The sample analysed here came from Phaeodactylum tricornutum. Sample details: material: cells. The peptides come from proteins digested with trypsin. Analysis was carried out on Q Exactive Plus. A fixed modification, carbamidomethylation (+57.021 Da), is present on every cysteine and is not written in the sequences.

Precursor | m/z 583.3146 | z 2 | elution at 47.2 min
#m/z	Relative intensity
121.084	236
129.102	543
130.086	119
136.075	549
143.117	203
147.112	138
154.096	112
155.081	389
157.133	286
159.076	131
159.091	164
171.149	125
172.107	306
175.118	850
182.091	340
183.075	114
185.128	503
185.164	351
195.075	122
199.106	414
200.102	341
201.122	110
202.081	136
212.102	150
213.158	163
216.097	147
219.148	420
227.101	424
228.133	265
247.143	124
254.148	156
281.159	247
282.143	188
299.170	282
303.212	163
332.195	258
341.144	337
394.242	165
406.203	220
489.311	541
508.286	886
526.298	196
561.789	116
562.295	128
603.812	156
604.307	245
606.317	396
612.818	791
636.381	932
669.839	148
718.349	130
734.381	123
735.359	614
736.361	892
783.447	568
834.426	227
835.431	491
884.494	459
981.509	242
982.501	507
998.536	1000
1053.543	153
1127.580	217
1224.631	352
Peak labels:
mz,ion
175.118,y1 +R
406.203,y4 +SSG
606.317,y6 +SL
735.359,y7 +E
834.426,y8 +V
185.128,b2 +LA
332.195,b3 +F
157.133,a2
Sequence: LAFVESLSSGR
Confidence in the match: 0.99
Modified residues: none
Chemical formula: C51H84N14O17
Calculated monoisotopic mass: 1164.6139 Da
Precursor mass error: +0.7 ppm
Intensity explained: 16%
Cleavages seen: 6 of 10
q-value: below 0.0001
Taxon: Phaeodactylum tricornutum
Order not fixed by the main ion series: L1-A2, S6-L7, S8-G10